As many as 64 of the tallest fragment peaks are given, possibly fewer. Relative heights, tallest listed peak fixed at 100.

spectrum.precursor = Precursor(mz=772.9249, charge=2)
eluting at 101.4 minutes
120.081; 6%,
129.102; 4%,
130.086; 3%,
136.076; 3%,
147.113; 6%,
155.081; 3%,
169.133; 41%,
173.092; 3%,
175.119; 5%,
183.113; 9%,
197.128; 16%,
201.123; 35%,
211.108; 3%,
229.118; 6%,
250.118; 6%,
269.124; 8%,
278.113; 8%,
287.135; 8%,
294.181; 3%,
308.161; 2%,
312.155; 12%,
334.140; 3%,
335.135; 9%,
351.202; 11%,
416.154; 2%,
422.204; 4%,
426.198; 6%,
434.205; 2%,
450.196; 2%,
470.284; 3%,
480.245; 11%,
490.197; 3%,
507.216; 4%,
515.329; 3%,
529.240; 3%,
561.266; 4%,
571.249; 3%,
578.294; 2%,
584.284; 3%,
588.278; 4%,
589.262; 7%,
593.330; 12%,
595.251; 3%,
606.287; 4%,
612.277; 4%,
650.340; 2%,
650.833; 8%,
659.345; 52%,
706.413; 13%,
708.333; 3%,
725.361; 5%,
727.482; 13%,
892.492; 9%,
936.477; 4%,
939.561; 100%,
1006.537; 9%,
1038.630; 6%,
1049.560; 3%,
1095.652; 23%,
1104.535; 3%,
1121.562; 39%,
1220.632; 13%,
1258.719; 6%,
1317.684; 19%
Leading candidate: ATNYGVPDLVNLIR, probability 0.99
Chemical formula: C69H113N19O21 | Matched intensity: 37% | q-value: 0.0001 | Neutral mass: 1543.835 Da | Stretches of unproven order: A1-T2, P7-D8, L9-V10, N11-I13
Annotated peaks:
120.081; 6% [unknown],
129.102; 4% [unknown],
130.086; 3% [unknown],
136.076; 3% [immonium Y],
147.113; 6% [unknown],
155.081; 3% [b2-H2O+],
169.133; 41% [unknown],
173.092; 3% [b2+],
175.119; 5% [y1+],
183.113; 9% [unknown],
197.128; 16% [unknown],
201.123; 35% [unknown],
211.108; 3% [unknown],
229.118; 6% [unknown],
250.118; 6% [unknown],
269.124; 8% [b3-H2O+],
278.113; 8% [unknown],
287.135; 8% [b3+],
294.181; 3% [unknown],
308.161; 2% [unknown],
312.155; 12% [internal-VPD],
334.140; 3% [unknown],
335.135; 9% [internal-NYG],
351.202; 11% [unknown],
416.154; 2% [unknown],
422.204; 4% [a4+],
426.198; 6% [unknown],
434.205; 2% [internal-NYGV],
450.196; 2% [b4+],
470.284; 3% [y8++],
480.245; 11% [unknown],
490.197; 3% [b5-NH3+],
507.216; 4% [b5+],
515.329; 3% [y4+],
529.240; 3% [unknown],
561.266; 4% [unknown],
571.249; 3% [unknown],
578.294; 2% [a6+],
584.284; 3% [unknown],
588.278; 4% [b6-H2O+],
589.262; 7% [b6-NH3+],
593.330; 12% [unknown],
595.251; 3% [unknown],
606.287; 4% [b6+],
612.277; 4% [unknown],
650.340; 2% [unknown],
650.833; 8% [unknown],
659.345; 52% [unknown],
706.413; 13% [unknown],
708.333; 3% [unknown],
725.361; 5% [unknown],
727.482; 13% [y6+],
892.492; 9% [unknown],
936.477; 4% [unknown],
939.561; 100% [y8+],
1006.537; 9% [unknown],
1038.630; 6% [y9+],
1049.560; 3% [unknown],
1095.652; 23% [y10+],
1104.535; 3% [unknown],
1121.562; 39% [unknown],
1220.632; 13% [unknown],
1258.719; 6% [y11+],
1317.684; 19% [unknown]
Likely interfering peptide: EVPVDNWLIEGFK (2+, m/z 773.40): y1+ at 147.113; b2+ at 229.118; y2+ at 294.181; y3+ at 351.202; y4+ at 480.245; y5+ at 593.330; y6+ at 706.413; y7+ at 892.492; y8+ at 1006.537; y9+ at 1121.562; y10+ at 1220.632; y11+ at 1317.684

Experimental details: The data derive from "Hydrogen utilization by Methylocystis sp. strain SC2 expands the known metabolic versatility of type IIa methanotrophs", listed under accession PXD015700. The specimen is from Methylocystis hydrogenophila. The sample: strain: SC2; material: cells. Cleaved with trypsin. The data come from Q Exactive.